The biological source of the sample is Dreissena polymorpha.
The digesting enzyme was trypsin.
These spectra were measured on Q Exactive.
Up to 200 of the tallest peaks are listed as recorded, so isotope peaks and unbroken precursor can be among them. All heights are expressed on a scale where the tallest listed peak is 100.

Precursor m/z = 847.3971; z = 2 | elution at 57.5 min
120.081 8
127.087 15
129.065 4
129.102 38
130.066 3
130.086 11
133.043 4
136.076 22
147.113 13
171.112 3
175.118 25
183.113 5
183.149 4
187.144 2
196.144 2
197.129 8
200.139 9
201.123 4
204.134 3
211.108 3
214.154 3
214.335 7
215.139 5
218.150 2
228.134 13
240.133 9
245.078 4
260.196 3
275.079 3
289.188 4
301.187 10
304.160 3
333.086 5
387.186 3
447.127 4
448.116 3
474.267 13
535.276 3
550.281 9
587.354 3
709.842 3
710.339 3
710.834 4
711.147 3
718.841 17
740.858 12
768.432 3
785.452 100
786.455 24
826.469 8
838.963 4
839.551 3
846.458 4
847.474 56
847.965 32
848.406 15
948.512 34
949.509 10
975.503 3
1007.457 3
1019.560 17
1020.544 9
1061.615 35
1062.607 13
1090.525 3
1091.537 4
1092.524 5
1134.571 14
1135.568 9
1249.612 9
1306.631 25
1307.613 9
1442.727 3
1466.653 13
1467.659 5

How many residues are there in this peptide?
The peptide has 15 residues.

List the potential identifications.
INC[Carbamidomethyl]GDDAYPTLGIER
ID confidence: high

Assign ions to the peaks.
- immonium C(cam), 133.043
- immonium Y, 136.076
- int LG, 171.112
- y1, 175.118
- int TL-CO, 187.144
- int TL-H2O, 197.129
- a2, 200.139
- b2-NH3, 211.108
- int TL, 215.139
- b2, 228.134
- int NC[Carbamidomethyl], 275.079
- y2, 304.160
- int C[Carbamidomethyl]GD, 333.086
- int NC[Carbamidomethyl]GD, 447.127
- int C[Carbamidomethyl]GDD, 448.116
- y4, 474.267
- y5, 587.354
- y7-NH3, 768.432
- y7, 785.452
- y7 M+1, 786.455
- y8, 948.512
- y8 M+1, 949.509
- y9, 1019.560
- y10, 1134.571
- y10 M+1, 1135.568
- y11, 1249.612
- y12, 1306.631
- y13, 1466.653
- y13 M+1, 1467.659

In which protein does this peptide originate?
Sushi domain-containing protein (DPMN_150157, A0A9D4FFV8), residues 396 to 410.

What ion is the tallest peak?
The peak at m/z 785.452 is assigned to y7, which represents the last 7 residues (PTLGIER), charge 1+.